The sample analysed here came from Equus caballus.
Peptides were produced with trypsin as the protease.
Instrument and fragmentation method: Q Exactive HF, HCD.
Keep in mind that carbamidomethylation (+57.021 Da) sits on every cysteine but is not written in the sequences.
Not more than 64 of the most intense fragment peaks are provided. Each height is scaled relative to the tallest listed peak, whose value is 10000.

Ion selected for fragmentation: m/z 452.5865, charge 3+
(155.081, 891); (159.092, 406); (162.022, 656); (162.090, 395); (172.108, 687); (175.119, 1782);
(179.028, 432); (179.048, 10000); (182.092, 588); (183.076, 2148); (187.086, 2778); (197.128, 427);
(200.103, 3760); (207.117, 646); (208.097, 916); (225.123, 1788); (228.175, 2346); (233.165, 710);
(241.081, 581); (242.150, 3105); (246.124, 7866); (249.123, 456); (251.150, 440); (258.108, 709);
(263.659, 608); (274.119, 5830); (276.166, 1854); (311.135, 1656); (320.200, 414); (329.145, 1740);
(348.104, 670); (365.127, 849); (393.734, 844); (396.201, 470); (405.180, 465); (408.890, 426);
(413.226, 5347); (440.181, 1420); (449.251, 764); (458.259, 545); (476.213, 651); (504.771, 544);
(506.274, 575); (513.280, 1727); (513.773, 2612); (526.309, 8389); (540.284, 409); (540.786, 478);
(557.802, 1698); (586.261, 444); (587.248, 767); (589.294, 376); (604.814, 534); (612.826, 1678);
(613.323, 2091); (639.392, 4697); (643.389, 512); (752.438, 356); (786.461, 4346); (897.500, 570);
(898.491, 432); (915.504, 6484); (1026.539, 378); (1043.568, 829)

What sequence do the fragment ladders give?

The neutral mass calculated from the precursor m/z 452.5865 and charge 3+ is 1354.738 Da.

The y-ion series, read from the C-terminus, with a start of 19.018 (water plus a proton):
y1 175.119: +156.101 = R
y2 276.166: +101.047 = T
y3 413.226: +137.060 = H
y4 526.309: +113.083 = L/I
y5 639.392: +113.083 = L/I
y6 786.461: +147.069 = F
y7 915.504: +129.043 = E
y8 1043.568: +128.064 = Q
What is left from the last y ion to MH+: 312.18 = residues not identified by this step

What the steps support is [gap 312.18]QEFLLHTR; they leave the rest open. L = Leu or Ile.

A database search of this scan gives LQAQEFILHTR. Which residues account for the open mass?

LQA accounts for the 312.18 gap (calc. 312.180).
Its calculated mass is 1354.736 Da, and the precursor gives 1354.738.

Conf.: firm
Peak assignments:
526.309 → y4
915.504 → y7
413.226 → y3
639.392 → y5
786.461 → y6
200.103 → QA internal
242.150 → b2
513.773 → y8-17(2+)
613.323 → y10-17(2+)
276.166 → y2
225.123 → b2-17
175.119 → y1
329.145 → AQE internal
513.280 → y8-18(2+)
557.802 → y9(2+)
612.826 → y10-18(2+)
311.135 → AQE-18 internal
393.734 → y6(2+)
1043.568 → y8
449.251 → y7-18(2+)
258.108 → QE internal
172.108 → QA-28 internal
476.213 → AQEF internal
207.117 → y3(2+)
263.659 → y4(2+)
897.500 → y7-18
458.259 → y7(2+)
396.201 → y3-17
405.180 → QEF internal
251.150 → LH internal
320.200 → y5(2+)
1026.539 → y8-17